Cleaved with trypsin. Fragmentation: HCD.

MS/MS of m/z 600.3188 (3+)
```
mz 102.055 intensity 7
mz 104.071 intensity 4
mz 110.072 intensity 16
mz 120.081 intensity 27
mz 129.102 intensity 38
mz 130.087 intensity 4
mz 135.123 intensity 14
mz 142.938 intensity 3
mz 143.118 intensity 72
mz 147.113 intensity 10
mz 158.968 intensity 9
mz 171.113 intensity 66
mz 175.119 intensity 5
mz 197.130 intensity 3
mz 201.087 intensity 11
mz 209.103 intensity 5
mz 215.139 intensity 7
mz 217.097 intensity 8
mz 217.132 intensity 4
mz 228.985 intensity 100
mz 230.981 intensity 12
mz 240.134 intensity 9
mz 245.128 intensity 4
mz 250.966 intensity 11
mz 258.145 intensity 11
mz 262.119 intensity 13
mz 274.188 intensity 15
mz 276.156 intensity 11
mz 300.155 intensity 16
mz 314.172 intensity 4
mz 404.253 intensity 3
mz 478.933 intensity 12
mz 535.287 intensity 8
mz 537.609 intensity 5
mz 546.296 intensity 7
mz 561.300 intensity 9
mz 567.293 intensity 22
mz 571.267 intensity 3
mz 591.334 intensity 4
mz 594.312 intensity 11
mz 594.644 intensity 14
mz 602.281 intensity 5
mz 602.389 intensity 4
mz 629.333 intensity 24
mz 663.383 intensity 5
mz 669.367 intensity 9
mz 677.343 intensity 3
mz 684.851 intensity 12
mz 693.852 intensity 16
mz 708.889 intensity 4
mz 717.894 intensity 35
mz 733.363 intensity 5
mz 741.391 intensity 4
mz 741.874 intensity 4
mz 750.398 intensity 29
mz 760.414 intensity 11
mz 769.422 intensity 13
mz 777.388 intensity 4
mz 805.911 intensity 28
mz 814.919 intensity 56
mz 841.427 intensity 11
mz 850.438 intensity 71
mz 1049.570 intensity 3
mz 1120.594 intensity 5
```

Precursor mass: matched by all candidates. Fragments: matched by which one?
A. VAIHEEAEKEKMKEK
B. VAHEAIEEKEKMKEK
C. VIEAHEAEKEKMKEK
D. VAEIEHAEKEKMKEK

(D)
For the b and y ions, the match counts are 10 for A, 9 for B, 9 for C and 14 for D.

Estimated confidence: 99%
Identified fragments: [(143.118, "a2"), (850.438, "y14++"), (171.113, "b2"), (814.919, "y13++"), (129.102, "y1-H2O"), (750.398, "y12++"), (805.911, "y13-H2O++"), (629.333, "y10++"), (567.293, "y14+++"), (693.852, "y11++"), (110.072, "imm H"), (300.155, "b3"), (594.644, "prec-NH3+++"), (684.851, "y11-H2O++"), (276.156, "y2"), (201.087, "internal-AE"), (594.312, "prec-H2O+++"), (841.427, "y14-H2O++"), (258.145, "y2-H2O"), (147.113, "y1"), (535.287, "y4"), (102.055, "imm E"), (209.103, "internal-HA"), (663.383, "y5"), (1120.594, "y9"), (130.087, "y1-NH3"), (741.874, "y12-NH3++"), (314.172, "internal-AEI"), (741.391, "y12-H2O++"), (1049.570, "y8"), (404.253, "y3")]